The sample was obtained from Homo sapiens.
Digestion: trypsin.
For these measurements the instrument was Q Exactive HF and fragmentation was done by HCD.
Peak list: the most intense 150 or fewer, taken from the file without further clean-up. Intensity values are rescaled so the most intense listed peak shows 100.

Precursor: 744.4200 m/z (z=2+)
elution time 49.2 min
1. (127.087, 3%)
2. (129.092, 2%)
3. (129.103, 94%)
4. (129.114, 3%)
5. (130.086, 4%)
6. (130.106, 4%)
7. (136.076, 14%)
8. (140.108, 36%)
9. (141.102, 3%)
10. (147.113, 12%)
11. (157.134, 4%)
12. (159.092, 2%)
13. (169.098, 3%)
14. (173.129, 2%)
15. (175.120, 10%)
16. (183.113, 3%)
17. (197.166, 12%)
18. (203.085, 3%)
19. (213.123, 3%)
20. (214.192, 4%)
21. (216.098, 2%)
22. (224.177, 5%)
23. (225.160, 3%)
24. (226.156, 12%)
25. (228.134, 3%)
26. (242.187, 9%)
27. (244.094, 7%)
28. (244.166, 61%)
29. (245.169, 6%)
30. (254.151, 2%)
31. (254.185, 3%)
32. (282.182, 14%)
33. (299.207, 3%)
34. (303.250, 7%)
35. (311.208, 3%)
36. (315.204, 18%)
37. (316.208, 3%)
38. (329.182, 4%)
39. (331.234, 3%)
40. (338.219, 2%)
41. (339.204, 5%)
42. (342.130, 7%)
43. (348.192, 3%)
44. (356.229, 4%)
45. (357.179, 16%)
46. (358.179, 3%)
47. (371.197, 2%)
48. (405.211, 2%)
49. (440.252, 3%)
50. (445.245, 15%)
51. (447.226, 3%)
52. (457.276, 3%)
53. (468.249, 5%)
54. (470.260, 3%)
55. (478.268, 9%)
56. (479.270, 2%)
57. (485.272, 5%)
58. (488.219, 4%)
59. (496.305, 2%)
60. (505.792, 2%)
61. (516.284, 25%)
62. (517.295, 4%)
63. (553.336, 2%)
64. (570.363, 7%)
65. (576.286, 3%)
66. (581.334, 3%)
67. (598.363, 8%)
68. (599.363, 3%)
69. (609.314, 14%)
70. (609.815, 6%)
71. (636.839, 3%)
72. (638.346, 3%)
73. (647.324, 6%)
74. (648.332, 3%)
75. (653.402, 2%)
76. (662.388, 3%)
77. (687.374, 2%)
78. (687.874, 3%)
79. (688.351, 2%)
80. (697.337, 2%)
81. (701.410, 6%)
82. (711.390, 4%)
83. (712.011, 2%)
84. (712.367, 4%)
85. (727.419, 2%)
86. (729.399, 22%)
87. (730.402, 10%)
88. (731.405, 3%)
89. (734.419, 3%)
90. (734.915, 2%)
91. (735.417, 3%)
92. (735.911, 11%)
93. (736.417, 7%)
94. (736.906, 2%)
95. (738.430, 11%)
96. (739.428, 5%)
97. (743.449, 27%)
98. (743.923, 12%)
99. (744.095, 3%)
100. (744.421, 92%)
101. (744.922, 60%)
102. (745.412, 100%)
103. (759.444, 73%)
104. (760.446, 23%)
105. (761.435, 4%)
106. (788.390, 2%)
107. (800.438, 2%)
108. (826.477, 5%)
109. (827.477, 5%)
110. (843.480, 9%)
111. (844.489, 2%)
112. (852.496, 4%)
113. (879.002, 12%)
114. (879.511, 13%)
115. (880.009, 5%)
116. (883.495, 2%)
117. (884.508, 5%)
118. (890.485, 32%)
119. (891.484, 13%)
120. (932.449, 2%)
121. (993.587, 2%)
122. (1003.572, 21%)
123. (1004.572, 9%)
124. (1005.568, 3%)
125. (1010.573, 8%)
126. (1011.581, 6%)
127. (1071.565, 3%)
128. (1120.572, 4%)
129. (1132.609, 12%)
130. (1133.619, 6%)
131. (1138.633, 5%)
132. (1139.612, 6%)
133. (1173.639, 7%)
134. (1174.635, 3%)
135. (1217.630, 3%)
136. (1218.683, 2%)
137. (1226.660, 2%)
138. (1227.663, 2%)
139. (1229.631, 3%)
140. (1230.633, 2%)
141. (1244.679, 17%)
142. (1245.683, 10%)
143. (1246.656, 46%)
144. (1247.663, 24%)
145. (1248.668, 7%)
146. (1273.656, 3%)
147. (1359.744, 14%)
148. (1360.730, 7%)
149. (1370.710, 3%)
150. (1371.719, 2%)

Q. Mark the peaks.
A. 147.11 is y1 | 244.17 is y2 | 315.20 is y3 | 478.27 is y4 | 662.39 is y5 | 759.44 is y6 | 890.49 is y7 | 1003.57 is y8 | 1132.61 is y9 | 1246.66 is y10 | 1359.74 is y11 | 242.19 is b2 | 356.23 is b3 | 485.27 is b4 | 598.36 is b5 | 729.40 is b6 | 1010.57 is b8 | 505.79 is b8^2 | 1173.64 is b9 | 1244.68 is b10 | 129.10 is y1-H2O | 130.09 is y1-NH3 | 226.16 is y2-H2O | 1229.63 is y10-NH3 | 224.18 is b2-H2O | 225.16 is b2-NH3 | 338.22 is b3-H2O | 339.20 is b3-NH3 | 468.25 is b4-NH3 | 581.33 is b5-NH3 | 711.39 is b6-H2O | 712.37 is b6-NH3 | 1226.66 is b10-H2O | 214.19 is a2 | 457.28 is a4 | 570.36 is a5 | 735.91 is precursor-NH3^2 | 744.42 is precursor^2 | 141.10 is int AP-CO | 169.10 is int AP | 216.10 is int NE-CO | 228.13 is int IN | 244.09 is int NE | 254.19 is int PK[Propionyl]-CO | 282.18 is int PK[Propionyl] | 348.19 is int K[Propionyl]Y | 357.18 is int INE | 445.25 is int PK[Propionyl]Y | 470.26 is int INEL | 488.22 is int NELM | 516.28 is int PK[Propionyl]YA | 576.29 is int MPK[Propionyl]Y | 136.08 is imm(Y) | 130.11 is y1-H2O iso1 | 245.17 is y2 iso1 | 316.21 is y3 iso1 | 358.18 is int INE iso1 | 479.27 is y4 iso1 | 599.36 is b5 iso1 | 730.40 is b6 iso1 | 731.41 is b6 iso2 | 736.42 is precursor-NH3^2 iso1 | 744.92 is precursor^2 iso1 | 760.45 is y6 iso1 | 891.48 is y7 iso1 | 1004.57 is y8 iso1 | 1005.57 is y8 iso2 | 1011.58 is b8 iso1 | 1133.62 is y9 iso1 | 1174.64 is b9 iso1 | 1227.66 is b10-H2O iso1 | 1230.63 is y10-NH3 iso1 | 1245.68 is b10 iso1 | 1247.66 is y10 iso1 | 1248.67 is y10 iso2

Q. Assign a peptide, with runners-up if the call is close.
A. KINELMPK[Propionyl]YAPK
Reliability: 90%